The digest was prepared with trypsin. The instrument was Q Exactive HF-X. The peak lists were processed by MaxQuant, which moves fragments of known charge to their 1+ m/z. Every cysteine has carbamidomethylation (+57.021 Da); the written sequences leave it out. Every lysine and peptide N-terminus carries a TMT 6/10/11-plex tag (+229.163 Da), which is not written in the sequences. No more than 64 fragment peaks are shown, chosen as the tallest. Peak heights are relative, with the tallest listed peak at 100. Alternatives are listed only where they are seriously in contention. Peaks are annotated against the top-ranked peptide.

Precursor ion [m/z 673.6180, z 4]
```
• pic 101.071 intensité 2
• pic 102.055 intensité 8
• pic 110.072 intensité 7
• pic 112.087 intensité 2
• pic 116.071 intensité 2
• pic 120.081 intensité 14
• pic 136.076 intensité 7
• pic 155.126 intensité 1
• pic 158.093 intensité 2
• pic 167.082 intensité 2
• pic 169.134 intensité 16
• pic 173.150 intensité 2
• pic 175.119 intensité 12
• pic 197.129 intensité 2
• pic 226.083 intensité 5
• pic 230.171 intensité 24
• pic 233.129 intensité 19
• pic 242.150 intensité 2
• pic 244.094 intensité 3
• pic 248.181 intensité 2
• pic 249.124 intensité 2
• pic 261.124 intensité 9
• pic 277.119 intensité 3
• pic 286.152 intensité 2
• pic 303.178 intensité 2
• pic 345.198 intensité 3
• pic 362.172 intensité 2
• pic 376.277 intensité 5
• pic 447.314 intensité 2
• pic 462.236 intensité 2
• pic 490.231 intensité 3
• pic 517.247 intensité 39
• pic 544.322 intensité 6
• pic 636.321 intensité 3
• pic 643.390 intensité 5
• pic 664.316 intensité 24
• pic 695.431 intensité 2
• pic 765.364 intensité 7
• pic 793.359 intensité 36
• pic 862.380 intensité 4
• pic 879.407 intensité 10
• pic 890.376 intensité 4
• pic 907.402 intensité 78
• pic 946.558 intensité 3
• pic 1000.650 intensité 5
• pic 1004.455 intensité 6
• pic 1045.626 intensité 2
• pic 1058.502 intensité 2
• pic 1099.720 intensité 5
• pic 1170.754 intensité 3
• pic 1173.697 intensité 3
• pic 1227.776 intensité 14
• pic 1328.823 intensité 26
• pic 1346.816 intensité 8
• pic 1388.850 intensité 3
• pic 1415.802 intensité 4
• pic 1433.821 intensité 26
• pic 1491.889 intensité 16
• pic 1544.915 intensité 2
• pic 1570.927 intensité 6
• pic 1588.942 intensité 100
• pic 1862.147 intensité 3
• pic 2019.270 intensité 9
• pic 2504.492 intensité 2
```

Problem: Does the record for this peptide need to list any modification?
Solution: No, there is none to report.

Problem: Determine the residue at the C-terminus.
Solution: That is arginine (R).

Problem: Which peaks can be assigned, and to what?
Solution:
  175.119 y1 +R
  303.178 y2 +Q
  544.322 y5 +GAI
  643.390 y6 +V
  1000.650 y7 +K
  1099.720 y8 +V
  1170.754 y9 +A
  1227.776 y10 +G
  1328.823 y11 +T
  1491.889 y12 +Y
  1588.942 y13 +P
  345.198 b1 +D
  517.247 b3 +GD
  664.316 b4 +F
  793.359 b5 +E
  907.402 b6 +N
  1004.455 b7 +P
  158.093 y1-NH3
  286.152 y2-NH3
  1570.927 y13-H2O
  890.376 b6-NH3
  636.321 a4
  765.364 a5
  879.407 a6
  169.134 internal PV-CO
  197.129 internal PV
  226.083 internal EN-H2O
  233.129 internal PY-CO
  242.150 internal IQ
  244.094 internal EN
  249.124 internal FE-CO
  261.124 internal PY
  277.119 internal FE
  362.172 internal PYT
  490.231 internal PYTGA
  101.071 Q immonium
  102.055 E immonium
  112.087 R-NH3 immonium
  120.081 F immonium
  136.076 Y immonium
  230.171 whole tag

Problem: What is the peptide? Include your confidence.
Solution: DGDFENPVPYTGAVKVGAIQR
Conf.: 99%

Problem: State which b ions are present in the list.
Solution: b1, b3, b4, b5, b6 and b7.

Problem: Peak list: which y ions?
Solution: y1, y2, y5, y6, y7, y8, y9, y10, y11, y12 and y13.

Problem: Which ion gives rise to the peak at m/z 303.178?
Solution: m/z 303.178 corresponds to y2, i.e. the last 2 residues (QR), charge 1+.

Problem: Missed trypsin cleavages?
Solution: Missed sites: 1, after K15.